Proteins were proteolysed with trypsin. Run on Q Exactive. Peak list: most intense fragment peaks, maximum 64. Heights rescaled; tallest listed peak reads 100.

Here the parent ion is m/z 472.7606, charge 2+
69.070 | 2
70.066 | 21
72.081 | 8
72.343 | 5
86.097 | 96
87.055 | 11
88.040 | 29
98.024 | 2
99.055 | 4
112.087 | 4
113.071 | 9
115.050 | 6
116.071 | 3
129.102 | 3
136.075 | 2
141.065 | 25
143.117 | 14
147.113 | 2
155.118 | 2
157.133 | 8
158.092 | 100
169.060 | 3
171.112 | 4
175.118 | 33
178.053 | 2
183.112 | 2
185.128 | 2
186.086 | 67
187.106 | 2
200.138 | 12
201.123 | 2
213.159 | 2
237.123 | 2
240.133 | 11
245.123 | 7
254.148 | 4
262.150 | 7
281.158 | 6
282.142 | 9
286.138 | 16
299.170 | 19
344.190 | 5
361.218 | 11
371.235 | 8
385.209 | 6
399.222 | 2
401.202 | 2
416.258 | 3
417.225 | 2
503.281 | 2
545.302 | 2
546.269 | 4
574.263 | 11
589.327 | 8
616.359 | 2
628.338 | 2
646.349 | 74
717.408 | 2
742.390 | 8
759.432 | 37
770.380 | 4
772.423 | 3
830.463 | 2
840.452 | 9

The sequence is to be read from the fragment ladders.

The precursor ion (m/z 472.7606, charge 2+) has a neutral mass of 943.507 Da.

y ladder as read from the C-terminus, with water plus a proton (19.018) as the base:
y1 175.118: +156.100 = R
y2 262.150: +87.032 = S
y3 361.218: +99.068 = V
y5 589.327: +228.109 = possibly D + L/I, or E + V, or M + P (order not shown)
y6 646.349: +57.022 = G
y7 759.432: +113.083 = L/I
y8 830.463: +71.031 = A
Gap between the last y ion and the whole peptide (MH+): 114.05 = N

For the b series, read from the N-terminus and start from a proton (1.007):
b2 186.086: +185.079 = possibly A + N, or G + Q (order not shown)
b3 299.170: +113.084 = L/I

Sequence with mass gaps: NALG<gap 228.109>VSR. Mass does not tell L from I, so L stands for either.

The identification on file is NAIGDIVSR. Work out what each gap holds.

228.109 = DI (calculated 228.111)
Total: 943.509 Da calculated, 943.507 Da from the precursor.

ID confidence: 99%
Peak assignments:
* 72.081 = immonium V
* 86.097 = immonium L/I
* 87.055 = a1
* 88.040 = immonium D
* 112.087 = immonium R-NH3
* 143.117 = IG-CO internal
* 157.133 = AI-CO internal
* 158.092 = a2
* 169.060 = b2-NH3
* 171.112 = IG internal
* 175.118 = y1
* 185.128 = AI internal
* 186.086 = b2
* 187.106 = VS internal
* 213.159 = IV internal
* 245.123 = y2-NH3
* 262.150 = y2
* 281.158 = b3-H2O
* 282.142 = b3-NH3
* 286.138 = IGD internal
* 299.170 = b3
* 344.190 = y3-NH3
* 361.218 = y3
* 385.209 = GDIV internal
* 399.222 = IGDI internal
* 589.327 = y5
* 628.338 = y6-H2O
* 646.349 = y6
* 759.432 = y7
* 830.463 = y8